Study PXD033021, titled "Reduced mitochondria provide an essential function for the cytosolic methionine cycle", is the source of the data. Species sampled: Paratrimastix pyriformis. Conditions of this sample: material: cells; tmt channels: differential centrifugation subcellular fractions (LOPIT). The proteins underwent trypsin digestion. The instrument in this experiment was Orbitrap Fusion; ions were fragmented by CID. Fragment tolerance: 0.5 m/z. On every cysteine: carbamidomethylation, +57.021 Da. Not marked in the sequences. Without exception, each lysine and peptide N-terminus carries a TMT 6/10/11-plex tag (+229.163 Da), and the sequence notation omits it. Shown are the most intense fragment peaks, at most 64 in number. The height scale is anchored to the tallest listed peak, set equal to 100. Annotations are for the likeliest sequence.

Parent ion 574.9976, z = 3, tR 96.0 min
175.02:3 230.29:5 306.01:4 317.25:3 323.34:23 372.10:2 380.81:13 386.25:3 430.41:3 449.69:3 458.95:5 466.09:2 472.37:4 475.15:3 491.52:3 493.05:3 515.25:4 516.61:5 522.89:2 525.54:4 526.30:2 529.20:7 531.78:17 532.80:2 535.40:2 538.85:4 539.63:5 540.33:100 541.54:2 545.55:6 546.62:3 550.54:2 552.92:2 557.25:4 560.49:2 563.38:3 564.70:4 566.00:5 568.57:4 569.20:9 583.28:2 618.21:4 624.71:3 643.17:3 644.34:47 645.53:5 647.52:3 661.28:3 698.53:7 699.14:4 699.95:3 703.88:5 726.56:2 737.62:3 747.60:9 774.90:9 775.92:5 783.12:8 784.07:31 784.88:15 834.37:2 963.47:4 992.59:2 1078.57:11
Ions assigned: y1 (175.02), y3++ (323.34), y4++ (380.81), y6++ (540.33), y8++ (647.52), y9++ (703.88), b1 (317.25), b2 (430.41), b4 (644.34), b5 (834.37), b6 (963.47), b7 (1078.57), b9++ (774.90), parent-H2O+++ (569.20)
Candidate: SLVDW[Trp->Kynurenin]EDIKR (prob. 90%)
Formula: C71[13C]8H129N17[15N]2O23
Precursor mass error: -0.5 ppm
Explained intensity: 50%
Order taken from the database: V3-D4, I8-K9